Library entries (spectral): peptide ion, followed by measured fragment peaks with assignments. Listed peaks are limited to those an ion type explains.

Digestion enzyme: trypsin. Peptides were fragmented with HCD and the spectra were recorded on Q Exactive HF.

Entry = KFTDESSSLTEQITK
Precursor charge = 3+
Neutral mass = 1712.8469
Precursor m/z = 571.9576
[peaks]
[101.0719, 143] [imm. Q] [102.0555, 140] [imm. E] [120.0811, 287] [imm. F] [129.1024, 786] [y1-H2O]
[130.0867, 378] [y1-NH3] [147.1130, 316] [y1] [248.1611, 317] [y2] [359.1564, 377] [int(TEQ)]
[361.2452, 213] [y3] [471.2954, 133] [y4-H2O] [472.2418, 133] [int(LTEQ)] [489.3071, 191] [y4]
[492.2462, 252] [b4] [601.3220, 136] [y5-NH3] [618.3441, 385] [y5] [621.2903, 236] [b5]
[719.3953, 999] [y6] [777.3442, 280] [b7-H2O] [795.3566, 189] [b7] [832.4760, 206] [y7]
[864.3754, 259] [b8-H2O] [882.3842, 273] [b8] [919.5137, 184] [y8]
//
Reliability: firm, 99%